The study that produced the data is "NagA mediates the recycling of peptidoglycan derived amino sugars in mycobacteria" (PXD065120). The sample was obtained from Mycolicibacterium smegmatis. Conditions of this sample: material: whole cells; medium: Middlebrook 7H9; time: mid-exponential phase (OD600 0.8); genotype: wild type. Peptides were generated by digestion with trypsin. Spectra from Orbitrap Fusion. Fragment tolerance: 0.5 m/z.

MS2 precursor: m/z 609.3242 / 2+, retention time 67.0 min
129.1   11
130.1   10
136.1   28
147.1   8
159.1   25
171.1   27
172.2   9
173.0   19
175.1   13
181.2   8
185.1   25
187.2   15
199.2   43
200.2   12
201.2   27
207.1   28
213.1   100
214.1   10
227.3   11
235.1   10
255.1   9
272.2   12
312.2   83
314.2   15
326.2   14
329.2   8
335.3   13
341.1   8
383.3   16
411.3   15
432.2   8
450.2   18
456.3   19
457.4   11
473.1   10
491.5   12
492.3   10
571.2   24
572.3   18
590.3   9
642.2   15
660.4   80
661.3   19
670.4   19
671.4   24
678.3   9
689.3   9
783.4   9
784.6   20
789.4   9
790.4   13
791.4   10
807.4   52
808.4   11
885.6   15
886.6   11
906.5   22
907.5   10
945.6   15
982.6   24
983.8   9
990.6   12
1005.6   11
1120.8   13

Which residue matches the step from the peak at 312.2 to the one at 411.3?
The two peaks differ by 99.1; this matches valine (V), residue mass 99.1.

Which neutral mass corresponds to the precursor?
1216.634 Da, found by subtracting 1.00728 from the m/z and multiplying the difference by 2.

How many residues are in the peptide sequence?
The peptide has 11 residues.

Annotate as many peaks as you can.
147.1 [y1], 335.3 [y3], 450.2 [y4], 660.4 [y6], 807.4 [y7], 906.5 [y8], 1005.6 [y9], 213.1 [b2], 312.2 [b3], 411.3 [b4], 129.1 [y1-H2O], 432.2 [y4-H2O], 789.4 [y7-H2O], 790.4 [y7-NH3], 185.1 [a2], 383.3 [a4], 661.3 [y6 M+1], 808.4 [y7 M+1], 907.5 [y8 M+1]

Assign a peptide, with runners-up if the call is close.
PDVVFPLDSTK [very strong]

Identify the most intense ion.
Peak m/z 213.1 -> b2: the first 2 residues (PD), charge 1+.

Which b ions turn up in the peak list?
b2, b3 and b4.

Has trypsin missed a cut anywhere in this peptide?
No site was missed.

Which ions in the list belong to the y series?
y1, y3, y4, y6, y7, y8 and y9.